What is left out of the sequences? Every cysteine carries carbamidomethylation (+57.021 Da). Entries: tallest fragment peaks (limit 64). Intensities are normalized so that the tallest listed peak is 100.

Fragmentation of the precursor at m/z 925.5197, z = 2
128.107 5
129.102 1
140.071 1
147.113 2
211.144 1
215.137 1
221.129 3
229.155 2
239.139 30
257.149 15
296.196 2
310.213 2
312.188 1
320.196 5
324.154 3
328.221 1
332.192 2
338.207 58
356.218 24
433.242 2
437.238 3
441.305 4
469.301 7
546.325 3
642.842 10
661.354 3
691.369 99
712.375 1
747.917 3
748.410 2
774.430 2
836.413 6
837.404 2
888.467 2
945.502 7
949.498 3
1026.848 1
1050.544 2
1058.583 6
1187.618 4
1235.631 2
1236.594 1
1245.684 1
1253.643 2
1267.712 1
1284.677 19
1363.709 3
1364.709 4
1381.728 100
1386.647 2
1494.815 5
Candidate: [+42.0106]-LTVLPPELGNLDLTGQK
Probability correct: 0.99
Modifications: acetylation on the N-terminus
Molecular formula: C83H140N20O27
Error: +2.8 ppm
Intensity explained: 92%
Cleavages seen: 14 of 16
Residues the ladder does not order: L1-T2, G15-Q16
Ion assignments:
* 128.11 = a1
* 129.10 = y1-H2O
* 147.11 = y1
* 211.14 = int LP
* 215.14 = int LT
* 229.16 = a2
* 239.14 = b2-H2O
* 257.15 = b2
* 310.21 = int VLP
* 324.15 = int PPE
* 328.22 = a3
* 332.19 = y3
* 338.21 = b3-H2O
* 356.22 = b3
* 433.24 = y4
* 437.24 = int LPPE
* 441.31 = a4
* 469.30 = b4
* 546.33 = y5
* 642.84 = y12^2
* 661.35 = y6
* 691.37 = y13^2
* 747.92 = y14^2
* 774.43 = y7
* 888.47 = y8
* 945.50 = y9
* 1058.58 = y10
* 1187.62 = y11
* 1284.68 = y12
* 1363.71 = y13-H2O
* 1364.71 = y13-NH3
* 1381.73 = y13
* 1494.82 = y14

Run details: The sample analysed here came from Homo sapiens. Enzymatic digestion was performed using trypsin. Fragmentation | HCD.